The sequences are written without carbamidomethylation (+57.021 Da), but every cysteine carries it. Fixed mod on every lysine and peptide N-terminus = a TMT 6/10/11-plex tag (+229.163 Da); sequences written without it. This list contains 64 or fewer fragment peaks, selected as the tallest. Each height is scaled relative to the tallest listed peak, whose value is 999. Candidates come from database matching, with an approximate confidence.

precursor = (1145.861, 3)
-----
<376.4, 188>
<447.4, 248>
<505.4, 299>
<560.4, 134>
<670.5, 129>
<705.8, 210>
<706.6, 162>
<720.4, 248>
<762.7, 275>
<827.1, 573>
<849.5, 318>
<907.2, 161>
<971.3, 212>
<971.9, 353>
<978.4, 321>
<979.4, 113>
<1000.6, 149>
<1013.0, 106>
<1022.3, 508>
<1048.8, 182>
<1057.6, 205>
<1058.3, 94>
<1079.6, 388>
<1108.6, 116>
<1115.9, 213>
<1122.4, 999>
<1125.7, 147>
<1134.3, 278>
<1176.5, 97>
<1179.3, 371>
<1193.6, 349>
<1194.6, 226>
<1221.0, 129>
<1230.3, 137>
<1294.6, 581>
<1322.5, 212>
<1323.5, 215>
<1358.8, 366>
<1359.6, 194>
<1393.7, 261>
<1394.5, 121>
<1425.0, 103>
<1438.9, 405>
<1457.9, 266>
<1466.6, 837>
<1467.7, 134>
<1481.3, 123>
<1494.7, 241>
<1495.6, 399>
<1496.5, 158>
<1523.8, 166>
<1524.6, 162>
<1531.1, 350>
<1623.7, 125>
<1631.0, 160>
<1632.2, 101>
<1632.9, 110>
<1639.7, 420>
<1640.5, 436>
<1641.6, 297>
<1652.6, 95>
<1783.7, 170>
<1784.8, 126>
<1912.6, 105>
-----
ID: CDRWSGFSGGAIECETAENTEECIAK
How sure: 99%
Modified residues: only the fixed ones
Calculated monoisotopic mass: 3434.5583 Da
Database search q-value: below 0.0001
Measured neutral mass: 3434.561 Da
Order not shown by the fragments: C1-D2, R3-G10
Peak labels: 1122.4: b18(2+), 1466.6: y24(2+), 827.1: b13(2+), 1022.3: b16(2+), 1438.9: b23(2+), 1495.6: b24(2+), 1079.6: y7, 1179.3: b19(2+), 1358.8: b22(2+), 1531.1: b25(2+), 1193.6: y8, 978.4: y6, 849.5: y5, 505.4: b2, 762.7: b12(2+), 1393.7: y10, 720.4: y4, 447.4: y2, 1494.7: y11, 1194.6: y8+i, 971.3: b15(2+), 1322.5: y9 or b10-NH3, 705.8: b11(2+), 1057.6: b17(2+), 376.4: y1, 1783.7: y13, 1523.8: b12, 907.2: b14(2+), 560.4: y3, 1221.0: b20-NH3(2+) or b20-H2O(2+), 670.5: b10(2+), 1784.8: y13+i, 1623.7: y12, 1394.5: y10+i, 979.4: y6+i, 1013.0: b16-H2O(2+), 1176.5: y8-NH3, 1652.6: b13

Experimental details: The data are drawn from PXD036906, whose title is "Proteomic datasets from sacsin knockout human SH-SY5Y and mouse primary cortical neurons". Biological source: Mus musculus. Protein digestion was performed with trypsin. The fragments were produced by CID. Expect fragment mass errors of up to 0.5 m/z.